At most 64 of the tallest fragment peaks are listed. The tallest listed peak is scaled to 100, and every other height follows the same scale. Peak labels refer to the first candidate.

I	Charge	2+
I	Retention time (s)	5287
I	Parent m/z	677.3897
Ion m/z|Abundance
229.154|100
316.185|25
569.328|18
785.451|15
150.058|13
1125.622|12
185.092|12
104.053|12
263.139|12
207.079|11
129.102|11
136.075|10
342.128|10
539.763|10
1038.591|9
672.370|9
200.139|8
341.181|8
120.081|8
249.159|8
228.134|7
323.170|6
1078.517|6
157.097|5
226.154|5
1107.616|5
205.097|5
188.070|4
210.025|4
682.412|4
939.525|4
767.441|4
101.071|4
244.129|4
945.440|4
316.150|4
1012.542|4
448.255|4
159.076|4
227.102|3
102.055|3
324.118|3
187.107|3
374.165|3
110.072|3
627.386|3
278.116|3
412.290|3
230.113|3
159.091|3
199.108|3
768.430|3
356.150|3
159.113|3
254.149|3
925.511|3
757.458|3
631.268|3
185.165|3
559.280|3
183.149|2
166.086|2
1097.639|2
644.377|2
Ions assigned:
* 229.154 = y2 +PL
* 316.185 = y3 +S
* 569.328 = y6 +PGV
* 682.412 = y7 +L
* 159.076 = b2 +SA
* 374.165 = b4 +NT
* 559.280 = b6 +KG
* 672.370 = b7 +I
* 785.451 = b8 +L
* 939.525 = b10 +PG
* 1038.591 = b11 +V
* 1125.622 = b12 +S
* 767.441 = b8-H2O
* 768.430 = b8-NH3
* 1107.616 = b12-H2O
* 757.458 = a8
* 129.102 = int GV-CO
* 157.097 = int GV
* 159.113 = int VS-CO
* 185.092 = int SP
* 187.107 = int VS
* 244.129 = int GVS
* 254.149 = int PGV
* 341.181 = int PGVS
* 412.290 = int KGIL
Candidates: {"SANTKGILPGVSPL": "99%"}
Modified residues: none | Chemical formula: C60H104N16O19 | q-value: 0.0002 | Neutral mass: 1352.765 Da | Residues the ladder does not order: S1-A2, N3-T4, K5-G6, P9-G10, P13-L14

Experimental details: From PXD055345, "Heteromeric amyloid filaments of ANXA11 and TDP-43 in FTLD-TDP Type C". The sample is from Homo sapiens. Experimental condition: material: prefrontal cortex, sarkosyl-insoluble filament extract; clinical group: FTLD-TDP type C; extract: sarkosyl-insoluble, chymotrypsin digest; fraction: 1. Enzyme used for proteolysis: chymotrypsin. Mass spectrometer Q Exactive Plus, fragmentation HCD.